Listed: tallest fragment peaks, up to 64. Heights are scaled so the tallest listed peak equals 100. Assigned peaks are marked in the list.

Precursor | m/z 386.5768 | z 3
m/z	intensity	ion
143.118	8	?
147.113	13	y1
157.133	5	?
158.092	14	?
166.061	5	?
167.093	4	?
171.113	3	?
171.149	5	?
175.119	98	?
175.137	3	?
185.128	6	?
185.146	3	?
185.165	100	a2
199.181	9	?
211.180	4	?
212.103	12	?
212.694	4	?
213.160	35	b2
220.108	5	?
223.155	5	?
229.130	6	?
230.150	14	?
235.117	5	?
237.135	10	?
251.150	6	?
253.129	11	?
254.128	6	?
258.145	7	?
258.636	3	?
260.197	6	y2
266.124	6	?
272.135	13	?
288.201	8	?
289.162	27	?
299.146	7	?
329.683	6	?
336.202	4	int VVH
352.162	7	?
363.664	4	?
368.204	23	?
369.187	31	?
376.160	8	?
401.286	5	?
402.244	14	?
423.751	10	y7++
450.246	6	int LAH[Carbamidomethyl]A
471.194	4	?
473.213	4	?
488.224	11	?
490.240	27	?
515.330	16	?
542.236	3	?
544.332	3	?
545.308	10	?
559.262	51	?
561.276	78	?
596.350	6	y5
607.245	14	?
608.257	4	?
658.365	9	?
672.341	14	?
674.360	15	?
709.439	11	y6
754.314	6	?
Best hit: IVVHLAH[Carbamidomethyl]ALK (0.70)
Observed mass: 1156.709 Da

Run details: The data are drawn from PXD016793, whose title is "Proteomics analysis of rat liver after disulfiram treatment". organism=Rattus norvegicus. Recorded for this sample: strain: Sprague-Dawley; material: liver; treatment: none (standard diet alone); dose: 0 mg/kg body weight; medium: standard diet; time: 12 weeks. Protein digestion was performed with trypsin. Instrument: Q Exactive (fragmentation by HCD).